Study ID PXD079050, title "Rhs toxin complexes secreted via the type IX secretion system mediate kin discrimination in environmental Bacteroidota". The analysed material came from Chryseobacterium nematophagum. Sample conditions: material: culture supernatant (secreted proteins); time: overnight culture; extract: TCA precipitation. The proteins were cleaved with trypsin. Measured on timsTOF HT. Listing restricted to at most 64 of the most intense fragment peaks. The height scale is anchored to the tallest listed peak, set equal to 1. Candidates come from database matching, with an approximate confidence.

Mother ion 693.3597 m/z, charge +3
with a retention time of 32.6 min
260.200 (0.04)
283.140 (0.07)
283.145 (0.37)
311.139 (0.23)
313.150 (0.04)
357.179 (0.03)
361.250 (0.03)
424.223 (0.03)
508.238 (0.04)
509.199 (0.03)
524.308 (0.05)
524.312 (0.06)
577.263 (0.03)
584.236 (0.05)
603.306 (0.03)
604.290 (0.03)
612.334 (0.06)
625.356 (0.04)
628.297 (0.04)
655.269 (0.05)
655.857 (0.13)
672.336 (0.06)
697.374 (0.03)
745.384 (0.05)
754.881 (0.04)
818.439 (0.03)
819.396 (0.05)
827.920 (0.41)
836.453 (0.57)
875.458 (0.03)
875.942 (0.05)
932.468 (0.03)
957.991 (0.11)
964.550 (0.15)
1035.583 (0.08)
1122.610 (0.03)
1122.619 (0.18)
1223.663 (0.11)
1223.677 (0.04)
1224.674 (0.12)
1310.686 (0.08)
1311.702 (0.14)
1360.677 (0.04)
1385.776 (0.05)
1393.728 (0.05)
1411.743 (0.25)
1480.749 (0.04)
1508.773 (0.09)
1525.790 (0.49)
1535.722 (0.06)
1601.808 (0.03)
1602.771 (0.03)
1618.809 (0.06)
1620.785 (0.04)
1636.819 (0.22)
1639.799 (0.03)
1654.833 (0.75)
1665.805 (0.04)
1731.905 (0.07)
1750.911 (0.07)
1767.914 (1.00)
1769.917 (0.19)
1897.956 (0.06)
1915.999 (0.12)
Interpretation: YFIENTSTSAKPNTYTLK [99%]
Monoisotopic mass: 2077.0368 Da | Mass error: +9.8 ppm | Explained intensity: 79%
Fragment assignments:
1767.914,y16
1654.833,y15
836.453,y7
1525.790,y14
827.920,y15²⁺
283.145,a2
1411.743,y13
311.139,b2
1636.819,y15-H2O
1122.619,y10
964.550,y8
655.857,y12²⁺
1224.674,y11 13C
957.991,y17²⁺
1223.663,y11
1508.773,y14-NH3
1035.583,y9
1310.686,y12
1897.956,y17-NH3
612.334,y11²⁺
875.942,y16-NH3²⁺
819.396,y15-NH3²⁺
1393.728,y13-H2O
524.308,y4
313.150,internal-PNT
625.356,y5
754.881,y14-NH3²⁺
260.200,y2
818.439,y7-H2O
875.458,y16-H2O²⁺
361.250,y3
697.374,y13-H2O²⁺
577.263,internal-PNTYT
424.223,b3
357.179,internal-IEN